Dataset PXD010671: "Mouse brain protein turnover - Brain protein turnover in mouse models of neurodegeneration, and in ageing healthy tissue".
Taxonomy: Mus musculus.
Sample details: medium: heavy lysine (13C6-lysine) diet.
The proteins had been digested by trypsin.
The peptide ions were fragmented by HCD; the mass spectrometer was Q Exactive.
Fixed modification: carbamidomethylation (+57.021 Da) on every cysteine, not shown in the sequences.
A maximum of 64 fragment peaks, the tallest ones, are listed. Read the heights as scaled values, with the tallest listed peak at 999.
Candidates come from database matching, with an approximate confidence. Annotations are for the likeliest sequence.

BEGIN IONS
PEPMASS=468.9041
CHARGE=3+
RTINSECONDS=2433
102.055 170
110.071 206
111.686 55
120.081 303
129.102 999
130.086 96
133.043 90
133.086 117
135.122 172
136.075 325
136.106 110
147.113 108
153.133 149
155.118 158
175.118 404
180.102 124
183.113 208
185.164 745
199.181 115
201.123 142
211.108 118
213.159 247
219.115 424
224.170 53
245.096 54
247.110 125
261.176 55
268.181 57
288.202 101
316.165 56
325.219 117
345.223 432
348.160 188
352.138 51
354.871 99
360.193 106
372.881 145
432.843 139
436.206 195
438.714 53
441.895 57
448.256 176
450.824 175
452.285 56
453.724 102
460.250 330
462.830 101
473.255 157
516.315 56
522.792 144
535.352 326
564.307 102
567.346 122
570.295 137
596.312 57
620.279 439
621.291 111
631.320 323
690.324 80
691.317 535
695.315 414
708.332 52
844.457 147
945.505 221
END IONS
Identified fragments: y1 +R = 175.118, y2 +L = 288.202, y3 +G = 345.223, y4 +D = 460.250, y5 +C = 620.279, y6 +A = 691.317, b5 = 567.346, b4-H2O = 452.285, imm E = 102.055, imm C(cam) = 133.043
Candidate: KVIEPM(ox)ACDGLR
Conf.: 0.99
Lower-ranked matches: none
Modified residues: oxidation on M6
Theoretical neutral mass: 1403.6901 Da
Bond coverage: 7 of 11
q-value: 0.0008
Residues the ladder does not order: K1-P5